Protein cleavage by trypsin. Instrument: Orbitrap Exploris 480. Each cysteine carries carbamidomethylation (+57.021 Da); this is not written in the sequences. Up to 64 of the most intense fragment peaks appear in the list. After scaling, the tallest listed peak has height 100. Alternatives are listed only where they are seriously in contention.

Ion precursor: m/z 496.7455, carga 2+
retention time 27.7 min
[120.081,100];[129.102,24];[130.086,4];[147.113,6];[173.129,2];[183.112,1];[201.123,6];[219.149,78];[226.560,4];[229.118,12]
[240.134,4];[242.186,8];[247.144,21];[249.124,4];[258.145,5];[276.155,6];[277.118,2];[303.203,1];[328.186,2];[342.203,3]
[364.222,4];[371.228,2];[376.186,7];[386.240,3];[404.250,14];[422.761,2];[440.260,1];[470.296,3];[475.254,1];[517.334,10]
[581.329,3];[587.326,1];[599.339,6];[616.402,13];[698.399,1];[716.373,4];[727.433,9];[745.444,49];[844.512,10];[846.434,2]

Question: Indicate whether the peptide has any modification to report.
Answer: None to report.

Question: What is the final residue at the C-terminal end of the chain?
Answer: The residue is lysine (K).

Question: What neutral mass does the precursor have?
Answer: By the relation M = (m/z − 1.00728) × 2, M is 991.476 Da.

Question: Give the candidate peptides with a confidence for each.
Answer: FEEFHGVK [98%]

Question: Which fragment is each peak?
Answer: 147.113 = y1, 303.203 = y3, 440.260 = y4, 587.326 = y5, 716.373 = y6, 277.118 = b2, 129.102 = y1-H2O, 130.086 = y1-NH3, 249.124 = a2, 120.081 = immonium F
Another precursor seems to contribute: FVEVIKEK/2 at m/z 496.29, with 247.144 = b2, 276.155 = y2, 376.186 = b3, 404.250 = y3, 475.254 = b4, 517.334 = y4, 616.402 = y5, 745.444 = y6, 844.512 = y7